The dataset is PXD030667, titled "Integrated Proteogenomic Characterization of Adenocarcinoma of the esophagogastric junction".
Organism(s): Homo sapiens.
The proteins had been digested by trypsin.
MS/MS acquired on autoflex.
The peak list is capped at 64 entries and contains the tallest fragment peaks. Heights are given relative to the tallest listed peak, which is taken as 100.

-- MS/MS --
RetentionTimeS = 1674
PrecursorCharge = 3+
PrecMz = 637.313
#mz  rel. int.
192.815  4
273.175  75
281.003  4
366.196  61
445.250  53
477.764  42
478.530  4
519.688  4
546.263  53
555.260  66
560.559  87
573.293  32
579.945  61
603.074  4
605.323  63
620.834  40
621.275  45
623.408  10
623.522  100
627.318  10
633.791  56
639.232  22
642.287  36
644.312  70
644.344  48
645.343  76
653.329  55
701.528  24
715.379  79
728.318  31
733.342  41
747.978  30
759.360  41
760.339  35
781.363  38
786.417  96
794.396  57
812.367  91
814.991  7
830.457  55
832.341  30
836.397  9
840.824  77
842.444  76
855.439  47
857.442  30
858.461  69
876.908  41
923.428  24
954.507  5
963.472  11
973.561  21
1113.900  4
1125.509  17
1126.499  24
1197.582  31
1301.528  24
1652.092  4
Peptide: GS(ph)PGQRPPVPAAAAAGAQAR
How sure: 0.90
Organism: Homo sapiens
Neutral mass: 1908.917 Da
What each peak is: y4 at 445.250, y7 at 644.344, y8 at 715.379, y9 at 786.417, y10 at 857.442, y11 at 954.507, y11^2 at 477.764, b13^2 at 633.791, b16^2 at 733.342, y7-NH3 at 627.318, b9-H3PO4 at 858.461